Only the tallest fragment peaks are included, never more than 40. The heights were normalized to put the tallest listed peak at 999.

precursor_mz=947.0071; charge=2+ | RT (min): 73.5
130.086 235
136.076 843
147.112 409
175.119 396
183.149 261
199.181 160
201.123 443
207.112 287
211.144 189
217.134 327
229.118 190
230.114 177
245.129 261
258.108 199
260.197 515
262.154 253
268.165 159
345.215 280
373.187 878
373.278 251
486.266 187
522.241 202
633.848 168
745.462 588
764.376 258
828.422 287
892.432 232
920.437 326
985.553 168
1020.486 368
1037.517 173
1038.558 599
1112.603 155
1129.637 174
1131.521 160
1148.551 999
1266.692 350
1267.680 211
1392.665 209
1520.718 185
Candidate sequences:
1. DIGPLMHQQQPFQILK, probability 99%
Modifications: none; Chemical formula: C86H137N23O23S; Calculated monoisotopic mass: 1891.9978 Da; Share of listed intensity explained: 66%; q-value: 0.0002; Protein match: 30S ribosomal protein S1 (SAMN04488557_0384, A0A1I7MV01); Order not shown by the fragments: D1-I2, G3-M6, P11-F12
What each peak is:
130.086  y1-NH3
147.112  y1
183.149  internal-PL-CO
201.123  a2
211.144  internal-PL
217.134  internal-PF-CO
229.118  b2
245.129  internal-PF
260.197  y2
268.165  internal-IGP
373.187  internal-QPF
373.278  y3
486.266  internal-PFQI
522.241  internal-HQQQ
633.848  y10^2+
745.462  y6
764.376  b7
892.432  b8
1020.486  b9
1112.603  y9-NH3
1129.637  y9
1131.521  b10-NH3
1148.551  b10
1266.692  y10
1392.665  b12
1520.718  b13

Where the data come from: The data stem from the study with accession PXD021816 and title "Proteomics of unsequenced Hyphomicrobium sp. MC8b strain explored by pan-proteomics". The sample originates from Hyphomicrobium sp. MC8b. Cleaved with trypsin. MS used: Q Exactive HF.